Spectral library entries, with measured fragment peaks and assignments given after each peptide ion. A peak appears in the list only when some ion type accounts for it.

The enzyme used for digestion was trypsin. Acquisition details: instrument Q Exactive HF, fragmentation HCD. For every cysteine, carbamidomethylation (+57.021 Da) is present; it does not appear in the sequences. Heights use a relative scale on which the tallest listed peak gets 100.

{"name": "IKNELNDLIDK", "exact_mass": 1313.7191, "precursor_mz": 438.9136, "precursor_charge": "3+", "peak_mz": [101.108,102.056,129.102,130.086,147.113,242.186,244.128,262.140,343.162,356.230,357.178,375.224,457.274,485.274,488.307,601.323,603.336,700.349,717.382,827.423], "y": [7,16,100,30,73,9,8,90,23,6,7,52,10,19,14,7,16,9,19,8], "assignment": ["immonium K","immonium E","y1-H2O","y1-NH3","y1","b2","y2-H2O","y2","internal-LND","b3","internal-NEL","y3","a4","b4","y4","y10²⁺","y5","y6-NH3","y6","b7"]}
ID confidence: near certain, 99%

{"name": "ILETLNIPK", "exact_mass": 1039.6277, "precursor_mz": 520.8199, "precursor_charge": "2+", "peak_mz": [102.055,129.102,130.086,147.113,187.144,199.180,200.139,213.087,215.139,226.155,227.175,228.134,231.097,243.133,244.165,326.171,329.182,341.216,344.181,357.249,458.225,471.294,684.389,685.425,796.451,814.467,927.547], "y": [7,18,9,16,4,100,8,5,14,6,29,15,4,8,54,7,14,3,7,8,19,4,6,19,4,39,13], "assignment": ["immonium E","y1-H2O","y1-NH3","y1","internal-TL-CO","a2","internal-LN-CO","internal-ET-H2O","internal-TL","y2-H2O","b2","internal-LN","internal-ET","internal-LE","y2","internal-LET-H2O","internal-TLN","internal-LNI","internal-LET","y3","internal-ETLN","y4","b6","y6","y7-H2O","y7","y8"]}
ID confidence: near certain, 99%

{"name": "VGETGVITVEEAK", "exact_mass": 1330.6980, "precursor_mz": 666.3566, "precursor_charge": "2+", "peak_mz": [102.055,129.102,130.086,147.113,157.097,159.076,187.071,187.144,201.124,213.087,215.138,218.150,229.118,231.097,258.145,259.092,270.108,286.140,288.119,329.183,330.166,345.140,347.192,358.161,359.192,369.175,371.229,387.187,416.214,426.200,444.208,458.225,476.235,515.284,525.264,543.278,575.301,657.353,676.351,789.434,888.502,945.523,1046.571,1175.613,1214.623,1232.636], "y": [44,32,7,15,70,12,28,11,8,13,12,23,5,15,33,6,15,34,29,12,6,7,17,5,5,13,6,16,10,11,19,9,29,7,8,10,18,5,64,100,21,63,39,8,5,29], "assignment": ["immonium E","a2","y1-NH3","y1","b2","internal-TG","internal-GE","internal-IT-CO","y2-NH3","internal-ET-H2O","internal-IT","y2","internal-VE","internal-ET","a3","internal-EE","internal-GET-H2O","b3","internal-GET","y3-H2O","y3-NH3","internal-GETG","y3","internal-VEE","a4","b4-H2O","internal-TGVI","b4","a5","b5-H2O","b5","y4-H2O","y4","a6","b6-H2O","b6","y5","precursor-H2O²⁺","y6","y7","y8","y9","y10","y11","y12-H2O","y12"]}
ID confidence: near certain, 99%

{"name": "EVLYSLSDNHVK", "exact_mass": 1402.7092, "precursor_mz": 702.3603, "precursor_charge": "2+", "peak_mz": [110.071,136.076,147.113,201.123,211.107,229.118,277.153,342.204,699.335,812.420,899.451,1062.510], "y": [13,57,14,92,17,100,16,15,36,18,64,43], "assignment": ["immonium H","immonium Y","y1","a2","b2-H2O","b2","internal-LY","b3","y6","y7","y8","y9"]}
ID confidence: near certain, 99%